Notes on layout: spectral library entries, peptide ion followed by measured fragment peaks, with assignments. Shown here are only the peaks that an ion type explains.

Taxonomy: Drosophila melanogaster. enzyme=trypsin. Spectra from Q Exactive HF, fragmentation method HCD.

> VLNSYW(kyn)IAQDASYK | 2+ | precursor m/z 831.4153
mz 129.102 intens 7 y1-H2O;
mz 130.087 intens 7 y1-NH3;
mz 136.076 intens 25 imm Y;
mz 147.113 intens 10 y1;
mz 185.165 intens 49 a2;
mz 202.083 intens 13 NS internal;
mz 213.160 intens 33 b2;
mz 310.176 intens 11 y2;
mz 315.167 intens 7 LNS internal;
mz 327.202 intens 13 b3;
mz 347.136 intens 9 NSY-H2O internal;
mz 354.143 intens 9 YW(kyn) internal;
mz 365.147 intens 13 NSY internal;
mz 397.208 intens 20 y3;
mz 414.235 intens 10 b4;
mz 468.245 intens 18 y4;
mz 583.277 intens 18 y5;
mz 711.328 intens 28 y6;
mz 750.355 intens 6 b6-NH3;
mz 764.362 intens 7 y7-H2O;
mz 782.370 intens 100 y7;
mz 895.451 intens 52 y8;
mz 1068.494 intens 17 y9-NH3;
mz 1085.527 intens 86 y9;
mz 1248.596 intens 46 y10;
mz 1335.625 intens 37 y11;
mz 1432.629 intens 8 y12-NH3;
mz 1449.668 intens 39 y12
Chance of being right: 90%

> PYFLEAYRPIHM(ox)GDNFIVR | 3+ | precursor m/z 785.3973
mz 175.120 intens 18 y1;
mz 233.129 intens 100 a2;
mz 261.124 intens 78 b2;
mz 408.194 intens 47 b3;
mz 521.282 intens 10 b4;
mz 648.387 intens 30 y5;
mz 817.426 intens 12 y13^2;
mz 820.422 intens 13 y7;
mz 820.939 intens 18 y14-CH4SO^2;
mz 852.939 intens 29 y14^2;
mz 885.459 intens 46 y15-CH4SO^2;
mz 903.472 intens 11 y8-CH4SO;
mz 917.466 intens 47 y15^2;
mz 942.007 intens 50 y16-CH4SO^2;
mz 974.002 intens 53 y16^2;
mz 1015.539 intens 89 y17-CH4SO^2;
mz 1039.020 intens 10 y17-NH3^2;
mz 1047.535 intens 70 y17^2;
mz 1097.063 intens 41 y18-CH4SO^2;
mz 1129.073 intens 23 y18^2;
mz 1250.641 intens 13 b10
Chance of being right: 98%

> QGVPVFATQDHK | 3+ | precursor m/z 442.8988
mz 101.071 intens 8 a1;
mz 110.072 intens 21 imm H;
mz 120.081 intens 100 imm F;
mz 129.102 intens 23 y1-H2O;
mz 130.086 intens 24 y1-NH3;
mz 147.113 intens 31 y1;
mz 168.077 intens 7 b2-H2O;
mz 169.134 intens 63 VP-CO internal;
mz 197.129 intens 39 VP internal;
mz 266.162 intens 16 y2-H2O;
mz 267.145 intens 28 b3-H2O;
mz 284.173 intens 38 y2;
mz 285.155 intens 18 b3;
mz 344.196 intens 13 PVF internal;
mz 382.209 intens 13 b4;
mz 463.268 intens 34 b5-H2O;
mz 481.279 intens 21 b5;
mz 510.235 intens 9 y4-NH3;
mz 512.764 intens 13 y9-H2O^2;
mz 521.769 intens 25 y9^2;
mz 527.254 intens 14 y4;
mz 628.305 intens 48 y5;
mz 681.334 intens 19 y6-H2O;
mz 699.344 intens 48 y6;
mz 828.399 intens 18 y7-H2O;
mz 846.414 intens 89 y7;
mz 945.483 intens 14 y8
Chance of being right: 99%